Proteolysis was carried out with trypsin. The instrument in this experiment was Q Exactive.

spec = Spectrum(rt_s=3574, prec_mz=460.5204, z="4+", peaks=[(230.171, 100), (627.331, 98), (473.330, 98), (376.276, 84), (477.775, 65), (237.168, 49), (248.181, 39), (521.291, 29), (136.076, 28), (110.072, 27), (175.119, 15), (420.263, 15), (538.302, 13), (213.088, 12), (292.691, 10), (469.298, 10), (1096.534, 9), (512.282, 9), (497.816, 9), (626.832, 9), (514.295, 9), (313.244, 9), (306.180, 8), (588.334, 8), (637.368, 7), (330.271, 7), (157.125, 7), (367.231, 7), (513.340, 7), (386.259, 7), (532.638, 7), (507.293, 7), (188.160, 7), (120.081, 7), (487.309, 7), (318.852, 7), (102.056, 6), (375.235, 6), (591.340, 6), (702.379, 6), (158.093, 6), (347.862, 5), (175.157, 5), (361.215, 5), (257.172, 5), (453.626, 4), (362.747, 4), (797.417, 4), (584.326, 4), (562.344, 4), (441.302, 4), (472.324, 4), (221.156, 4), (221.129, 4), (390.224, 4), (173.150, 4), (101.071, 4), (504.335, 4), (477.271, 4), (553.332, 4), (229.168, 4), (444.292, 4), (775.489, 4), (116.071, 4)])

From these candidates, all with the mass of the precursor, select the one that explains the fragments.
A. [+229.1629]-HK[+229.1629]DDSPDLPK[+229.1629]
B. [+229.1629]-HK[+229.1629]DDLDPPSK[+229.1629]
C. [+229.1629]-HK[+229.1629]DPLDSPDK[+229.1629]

Answer: A

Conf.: 0.99
Fragment ions: y1 = 376.28, y2 = 473.33, y2²⁺ = 237.17, b1 = 367.23, b2²⁺ = 362.75, b3²⁺ = 420.26, b4²⁺ = 477.78, b4³⁺ = 318.85, b5²⁺ = 521.29, b5³⁺ = 347.86, b7²⁺ = 627.33, b5-H2O²⁺ = 512.28, internal PD = 213.09, H immonium = 110.07, intact tag = 230.17